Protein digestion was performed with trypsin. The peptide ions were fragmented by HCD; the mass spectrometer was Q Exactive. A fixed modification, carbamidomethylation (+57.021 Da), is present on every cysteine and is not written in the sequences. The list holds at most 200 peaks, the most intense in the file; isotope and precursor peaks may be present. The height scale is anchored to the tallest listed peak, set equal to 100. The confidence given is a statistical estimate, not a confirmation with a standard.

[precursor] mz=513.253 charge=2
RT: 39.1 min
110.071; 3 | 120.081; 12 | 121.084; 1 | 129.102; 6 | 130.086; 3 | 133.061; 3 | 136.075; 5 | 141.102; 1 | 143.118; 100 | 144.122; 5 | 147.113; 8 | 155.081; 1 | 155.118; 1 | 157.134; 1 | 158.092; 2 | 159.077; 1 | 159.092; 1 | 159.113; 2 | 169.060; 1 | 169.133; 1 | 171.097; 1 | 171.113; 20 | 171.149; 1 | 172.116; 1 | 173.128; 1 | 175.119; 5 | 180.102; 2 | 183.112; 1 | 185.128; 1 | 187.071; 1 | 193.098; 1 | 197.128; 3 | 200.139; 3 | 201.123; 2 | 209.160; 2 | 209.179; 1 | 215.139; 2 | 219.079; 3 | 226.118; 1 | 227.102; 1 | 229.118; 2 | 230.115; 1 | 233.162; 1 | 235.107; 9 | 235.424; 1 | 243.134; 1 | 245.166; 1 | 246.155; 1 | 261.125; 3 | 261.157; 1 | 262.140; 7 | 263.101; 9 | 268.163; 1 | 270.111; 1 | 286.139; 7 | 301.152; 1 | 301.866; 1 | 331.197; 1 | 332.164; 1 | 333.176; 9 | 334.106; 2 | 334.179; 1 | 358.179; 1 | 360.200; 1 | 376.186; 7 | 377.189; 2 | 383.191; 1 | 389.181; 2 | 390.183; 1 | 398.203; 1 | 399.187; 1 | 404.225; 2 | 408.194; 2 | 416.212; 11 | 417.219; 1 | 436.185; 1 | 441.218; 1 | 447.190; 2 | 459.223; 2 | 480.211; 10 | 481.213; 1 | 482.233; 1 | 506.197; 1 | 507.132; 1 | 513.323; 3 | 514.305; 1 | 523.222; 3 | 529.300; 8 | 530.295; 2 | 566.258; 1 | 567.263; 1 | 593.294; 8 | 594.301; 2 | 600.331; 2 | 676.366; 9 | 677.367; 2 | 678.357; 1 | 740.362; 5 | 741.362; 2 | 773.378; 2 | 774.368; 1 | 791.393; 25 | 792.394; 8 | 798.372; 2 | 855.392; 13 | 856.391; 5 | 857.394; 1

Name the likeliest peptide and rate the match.
  GIDFLM(+15.99)ADK (firm)

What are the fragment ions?
  143.118 a2
  791.393 y7-64
  171.113 b2
  855.392 y7
  120.081 imm. F
  416.212 y4-64
  480.211 y4
  676.366 y6-64
  333.176 y3
  235.107 internal-DF-28
  263.101 internal-DF
  593.294 y5
  792.394 y7-64 M+1
  529.300 y5-64
  147.113 y1
  286.139 b3
  262.140 y2
  376.186 internal-IDF
  129.102 y1-18
  856.391 y7 M+1
  740.362 y6
  144.122 a2 M+1
  219.079 internal-M(+15.99)A
  130.086 y1-17
  523.222 internal-DFLM(+15.99)
  261.125 internal-LM(+15.99)
  334.106 internal-M(+15.99)AD
  677.367 y6-64 M+1
  201.123 internal-ID-28
  229.118 internal-ID
  594.301 y5 M+1
  408.194 internal-FLM(+15.99)
  741.362 y6 M+1
  447.190 internal-LM(+15.99)AD
  377.189 internal-IDF M+1
  261.157 internal-FL
  159.077 internal-AD-28
  172.116 b2 M+1
  417.219 y4-64 M+1
  187.071 internal-AD
  332.164 internal-LM(+15.99)A
  481.213 y4 M+1
  334.179 y3 M+1
  233.162 internal-FL-28
  857.394 y7 M+2
  121.084 imm. F M+1